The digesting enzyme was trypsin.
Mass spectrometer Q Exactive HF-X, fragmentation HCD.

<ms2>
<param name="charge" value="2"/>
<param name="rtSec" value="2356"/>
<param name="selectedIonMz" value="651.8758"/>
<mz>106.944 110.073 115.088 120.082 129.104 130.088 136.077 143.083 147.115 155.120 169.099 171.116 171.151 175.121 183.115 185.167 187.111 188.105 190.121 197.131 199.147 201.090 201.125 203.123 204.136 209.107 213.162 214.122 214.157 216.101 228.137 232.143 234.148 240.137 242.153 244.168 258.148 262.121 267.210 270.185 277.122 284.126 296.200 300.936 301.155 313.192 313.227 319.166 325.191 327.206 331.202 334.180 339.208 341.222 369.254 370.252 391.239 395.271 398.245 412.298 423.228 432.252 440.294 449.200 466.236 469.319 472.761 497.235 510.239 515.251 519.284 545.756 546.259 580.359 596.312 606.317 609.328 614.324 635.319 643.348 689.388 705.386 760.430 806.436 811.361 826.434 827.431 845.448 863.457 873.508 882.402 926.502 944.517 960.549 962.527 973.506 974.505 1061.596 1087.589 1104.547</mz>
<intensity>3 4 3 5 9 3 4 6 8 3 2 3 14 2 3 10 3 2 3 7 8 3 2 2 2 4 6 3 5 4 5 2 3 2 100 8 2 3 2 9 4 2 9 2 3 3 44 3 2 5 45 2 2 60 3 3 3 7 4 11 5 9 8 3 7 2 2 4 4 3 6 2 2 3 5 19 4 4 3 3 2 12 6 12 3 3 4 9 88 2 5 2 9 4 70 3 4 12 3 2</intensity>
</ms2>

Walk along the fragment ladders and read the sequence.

A precursor at m/z 651.8758 with charge 2+ means a neutral mass of 1301.737 Da.

y ions: C-terminus first, starting mass water plus a proton (19.018):
y1 147.115: +128.097 = K
y2 234.148: +87.033 = S
y3 331.202: +97.054 = P
y4 432.252: +101.050 = T
y5 519.284: +87.032 = S
y6 606.317: +87.033 = S
y7 705.386: +99.069 = V
y8 806.436: +101.050 = T
y9 863.457: +57.021 = G
y10 962.527: +99.070 = V
y11 1061.596: +99.069 = V
MH+ minus the last y ion: 241.15 = tentatively L/I + Q, order unknown

b ladder (N-terminus first), start = proton (1.007):
b ion 242.153: +241.146 = tentatively L/I + Q, order unknown
b ion 341.222: +99.069 = V
b ion 440.294: +99.072 = V

Together the steps give (241.146 Da)VVGTVSSTPSK, with each open stretch written as its mass.

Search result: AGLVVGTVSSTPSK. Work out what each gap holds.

- AGL: calculated 241.143, observed 241.146
Calculated mass 1301.719 Da; observed 1301.737 Da.

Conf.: high, 99%
Matched peaks:
y1-H2O	129.104
y1-NH3	130.088
y1	147.115
VS-H2O internal	169.099
GL internal	171.116
VV-CO internal	171.151
TV-H2O internal	183.115
LV-CO internal	185.167
VS internal	187.111
VV internal	199.147
TV internal	201.125
LV internal	213.162
a3	214.157
y2	234.148
VGT-H2O internal	240.137
b3	242.153
VGT internal	258.148
GLV internal	270.185
y3-H2O	313.192
a4	313.227
y3	331.202
b4	341.222
GLVV internal	369.254
a5	412.298
y9-H2O++	423.228
y4	432.252
b5	440.294
y10-H2O++	472.761
y5	519.284
y6	606.317
y7	705.386
y8	806.436
y9-H2O	845.448
y9	863.457
y10-H2O	944.517
y10	962.527
y11	1061.596
Further peaks fit a co-eluting peptide: AAAESLAEAQTLK, charge 2, m/z 651.86; its peaks: b2 143.083, b3 214.122, b7 614.324, y6 689.388, y7 760.430, y9 960.549